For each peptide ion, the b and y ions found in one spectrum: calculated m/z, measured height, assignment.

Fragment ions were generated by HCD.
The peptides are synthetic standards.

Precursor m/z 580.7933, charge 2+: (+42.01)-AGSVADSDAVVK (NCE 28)
  m/z 147.113 (I 11) <y1>
  m/z 171.076 (I 8) <b2>
  m/z 246.181 (I 12) <y2>
  m/z 258.108 (I 24) <b3>
  m/z 345.250 (I 4) <y3>
  m/z 357.177 (I 17) <b4>
  m/z 416.287 (I 4) <y4>
  m/z 428.214 (I 6) <b5>
  m/z 452.243 (I 2) <y9^2>
  m/z 531.314 (I 3) <y5>
  m/z 543.241 (I 2) <b6>
  m/z 618.346 (I 12) <y6>
  m/z 733.373 (I 36) <y7>
  m/z 804.410 (I 100) <y8>
  m/z 816.337 (I 2) <b9>
  m/z 903.478 (I 25) <y9>
  m/z 1047.532 (I 3) <y11>

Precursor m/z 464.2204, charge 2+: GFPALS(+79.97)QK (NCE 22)
  m/z 147.113 (I 4) <y1>
  m/z 205.097 (I 10) <b2>
  m/z 362.175 (I 100) <y6^2>
  m/z 442.170 (I 1) <y3>
  m/z 555.254 (I 2) <y4>
  m/z 626.291 (I 2) <y5>
  m/z 723.344 (I 40) <y6>

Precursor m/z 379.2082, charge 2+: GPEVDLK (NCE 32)
  m/z 147.113 (I 55) <y1>
  m/z 155.081 (I 42) <b2>
  m/z 260.197 (I 100) <y2>
  m/z 284.124 (I 17) <b3>
  m/z 350.697 (I 15) <y6^2>
  m/z 375.224 (I 22) <y3>
  m/z 474.292 (I 20) <y4>
  m/z 603.335 (I 40) <y5>
  m/z 700.388 (I 2) <y6>

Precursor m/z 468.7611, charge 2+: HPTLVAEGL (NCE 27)
  m/z 132.102 (I 81) <y1>
  m/z 189.123 (I 100) <y2>
  m/z 235.119 (I 47) <b2>
  m/z 318.166 (I 8) <y3>
  m/z 403.214 (I 6) <b8^2>
  m/z 449.251 (I 14) <b4>
  m/z 548.319 (I 45) <b5>
  m/z 619.356 (I 45) <b6>
  m/z 748.399 (I 58) <b7>
  m/z 805.420 (I 53) <b8>

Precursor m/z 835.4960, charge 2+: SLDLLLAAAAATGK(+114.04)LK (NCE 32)
  m/z 147.113 (I 3) <y1>
  m/z 201.123 (I 13) <b2>
  m/z 260.197 (I 4) <y2>
  m/z 316.150 (I 63) <b3>
  m/z 429.234 (I 44) <b4>
  m/z 502.335 (I 7) <y3>
  m/z 542.318 (I 32) <b5>
  m/z 559.356 (I 18) <y4>
  m/z 655.403 (I 10) <b6>
  m/z 660.404 (I 24) <y5>
  m/z 726.440 (I 9) <b7>
  m/z 731.441 (I 32) <y6>
  m/z 797.477 (I 7) <b8>
  m/z 802.478 (I 48) <y7>
  m/z 868.514 (I 5) <b9>
  m/z 873.515 (I 62) <y8>
  m/z 939.551 (I 3) <b10>
  m/z 944.552 (I 82) <y9>
  m/z 1015.589 (I 100) <y10>
  m/z 1128.674 (I 76) <y11>
  m/z 1241.758 (I 19) <y12>
  m/z 1354.842 (I 2) <y13>
  m/z 1469.869 (I 2) <y14>